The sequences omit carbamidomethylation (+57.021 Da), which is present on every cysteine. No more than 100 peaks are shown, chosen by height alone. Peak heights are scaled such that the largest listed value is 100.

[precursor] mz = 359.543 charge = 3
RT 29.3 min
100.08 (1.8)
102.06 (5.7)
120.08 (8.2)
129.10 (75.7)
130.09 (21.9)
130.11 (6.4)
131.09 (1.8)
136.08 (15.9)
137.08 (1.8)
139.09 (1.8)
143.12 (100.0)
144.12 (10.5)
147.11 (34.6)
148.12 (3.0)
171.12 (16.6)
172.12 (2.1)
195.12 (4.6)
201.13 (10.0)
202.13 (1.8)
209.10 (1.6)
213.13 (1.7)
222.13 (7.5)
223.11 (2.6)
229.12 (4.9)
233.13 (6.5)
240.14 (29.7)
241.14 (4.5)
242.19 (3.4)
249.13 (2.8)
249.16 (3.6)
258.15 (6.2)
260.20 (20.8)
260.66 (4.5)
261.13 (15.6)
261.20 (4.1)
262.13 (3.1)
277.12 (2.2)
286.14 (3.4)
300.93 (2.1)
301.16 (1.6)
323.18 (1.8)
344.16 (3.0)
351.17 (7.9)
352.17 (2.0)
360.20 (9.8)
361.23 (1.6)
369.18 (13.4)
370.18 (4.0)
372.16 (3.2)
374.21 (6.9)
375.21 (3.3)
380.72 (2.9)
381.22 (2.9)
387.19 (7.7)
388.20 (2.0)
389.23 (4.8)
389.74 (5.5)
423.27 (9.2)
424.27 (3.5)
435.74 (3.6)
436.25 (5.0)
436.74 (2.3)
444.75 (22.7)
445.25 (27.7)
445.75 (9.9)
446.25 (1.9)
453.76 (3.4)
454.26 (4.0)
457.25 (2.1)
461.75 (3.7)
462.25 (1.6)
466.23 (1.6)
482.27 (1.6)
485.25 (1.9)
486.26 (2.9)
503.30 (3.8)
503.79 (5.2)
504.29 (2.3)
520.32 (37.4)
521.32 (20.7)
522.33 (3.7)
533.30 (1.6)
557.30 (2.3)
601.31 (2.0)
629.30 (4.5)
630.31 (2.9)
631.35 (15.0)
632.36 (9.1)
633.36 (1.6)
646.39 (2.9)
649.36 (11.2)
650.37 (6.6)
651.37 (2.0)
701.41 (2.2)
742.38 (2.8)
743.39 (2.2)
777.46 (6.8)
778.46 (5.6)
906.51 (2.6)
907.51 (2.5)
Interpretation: AVEKEPYLK [firm]
PTMs: none
Chemical formula: C50H81N11O15
Theoretical neutral mass: 1075.5914 Da
Taxon: Carnobacterium maltaromaticum
Peaks accounted for: 102.06 Imm-E, 129.10 y1-H2O+, 130.09 y1-NH3+, 130.11 y1-H2O+ M+1, 131.09 y1-NH3+ M+1, 136.08 Imm-Y, 137.08 Imm-Y M+1, 143.12 a2+, 144.12 a2+ M+1, 147.11 y1+, 148.12 y1+ M+1, 171.12 b2+, 172.12 b2+ M+1, 201.13 int(VE-CO), 202.13 int(VE-CO) M+1, 229.12 int(VE), 233.13 int(PY-CO), 240.14 int(EK-H2O), 241.14 int(EK-H2O) M+1, 242.19 y2-H2O+, 258.15 int(EK), 260.20 y2+, 260.66 y4++, 261.13 int(PY), 261.20 y2+ M+1, 262.13 int(PY) M+1, 369.18 int(EKE-H2O), 370.18 int(EKE-H2O) M+1, 374.21 int(PYL), 375.21 int(PYL) M+1, 380.72 y6-NH3++, 387.19 int(EKE), 388.20 int(EKE) M+1, 389.23 y6++, 423.27 y3+, 424.27 y3+ M+1, 444.75 y7-H2O++, 453.76 y7++, 457.25 b8-NH3++, 486.26 int(VEKE), 503.30 y4-NH3+, 520.32 y4+, 521.32 y4+ M+1, 522.33 y4+ M+2, 557.30 b5+, 631.35 y5-H2O+, 632.36 y5-H2O+ M+1, 633.36 y5-H2O+ M+2, 649.36 y5+, 650.37 y5+ M+1, 651.37 y5+ M+2, 777.46 y6+, 778.46 y6+ M+1, 906.51 y7+, 907.51 y7+ M+1

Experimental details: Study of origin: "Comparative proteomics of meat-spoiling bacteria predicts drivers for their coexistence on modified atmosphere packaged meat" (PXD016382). Experimental condition: material: bacterial cells; medium: meat simulation medium; time: exponential growth phase. Protease for the digest: trypsin. Mass spectrometer Q Exactive HF-X, fragmentation HCD.